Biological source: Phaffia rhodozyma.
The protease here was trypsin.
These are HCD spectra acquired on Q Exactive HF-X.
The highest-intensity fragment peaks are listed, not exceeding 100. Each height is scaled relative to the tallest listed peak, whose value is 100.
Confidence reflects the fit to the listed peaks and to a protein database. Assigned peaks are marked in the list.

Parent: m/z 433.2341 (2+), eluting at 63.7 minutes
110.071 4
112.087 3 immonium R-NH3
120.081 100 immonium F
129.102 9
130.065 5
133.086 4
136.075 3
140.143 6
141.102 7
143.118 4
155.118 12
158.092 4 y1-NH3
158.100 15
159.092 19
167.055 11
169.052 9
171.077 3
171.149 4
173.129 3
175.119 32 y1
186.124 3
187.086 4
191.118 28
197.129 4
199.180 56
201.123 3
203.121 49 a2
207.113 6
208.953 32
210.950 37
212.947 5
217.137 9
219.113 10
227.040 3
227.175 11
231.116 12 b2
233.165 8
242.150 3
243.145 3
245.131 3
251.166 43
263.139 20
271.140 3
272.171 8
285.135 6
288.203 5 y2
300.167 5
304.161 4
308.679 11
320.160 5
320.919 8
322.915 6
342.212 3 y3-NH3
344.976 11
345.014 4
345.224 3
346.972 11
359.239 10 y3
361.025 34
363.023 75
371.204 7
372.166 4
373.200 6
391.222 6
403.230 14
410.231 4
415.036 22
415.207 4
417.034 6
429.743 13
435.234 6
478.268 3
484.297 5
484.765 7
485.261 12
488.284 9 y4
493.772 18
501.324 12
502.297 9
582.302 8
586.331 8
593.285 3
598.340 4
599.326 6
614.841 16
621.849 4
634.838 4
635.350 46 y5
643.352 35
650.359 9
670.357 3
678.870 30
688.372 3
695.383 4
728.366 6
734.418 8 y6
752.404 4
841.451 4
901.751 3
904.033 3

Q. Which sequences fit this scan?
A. MVFEALR
Est. probability: 0.99
Alternative assignments: none

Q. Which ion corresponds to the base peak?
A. m/z 120.081 is assigned as immonium F, that is, the immonium ion of phenylalanine.

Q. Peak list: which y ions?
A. y1, y2, y3, y4, y5 and y6.

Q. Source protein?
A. Uncharacterized protein (A0A0F7SSZ4), residues 13 to 19.

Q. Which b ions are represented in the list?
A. b2.